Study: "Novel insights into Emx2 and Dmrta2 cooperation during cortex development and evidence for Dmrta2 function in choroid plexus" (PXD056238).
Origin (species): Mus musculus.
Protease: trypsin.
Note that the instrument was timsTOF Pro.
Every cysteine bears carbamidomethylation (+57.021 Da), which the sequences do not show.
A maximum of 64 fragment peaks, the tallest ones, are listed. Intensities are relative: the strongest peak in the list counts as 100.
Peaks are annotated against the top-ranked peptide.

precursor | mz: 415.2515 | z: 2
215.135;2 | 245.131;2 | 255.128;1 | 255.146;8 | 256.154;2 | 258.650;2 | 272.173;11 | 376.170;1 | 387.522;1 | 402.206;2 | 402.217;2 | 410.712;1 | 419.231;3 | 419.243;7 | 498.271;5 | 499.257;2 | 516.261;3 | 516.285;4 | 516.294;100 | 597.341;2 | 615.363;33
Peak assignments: 272.17 y2 +PR; 419.24 y3 +F; 516.29 y4 +P; 258.65 y4++; 615.36 y5 +V; 255.15 y2-NH3; 402.22 y3-NH3; 245.13 internal PF
Suggested sequence: TLVPFPR (very strong, 99%)
Modifications: none; Molecular formula: C40H64N10O9; Cleavages seen: 4 of 6; Protein: Decreased expression in renal and prostate cancer protein (Derpc, P0CG14)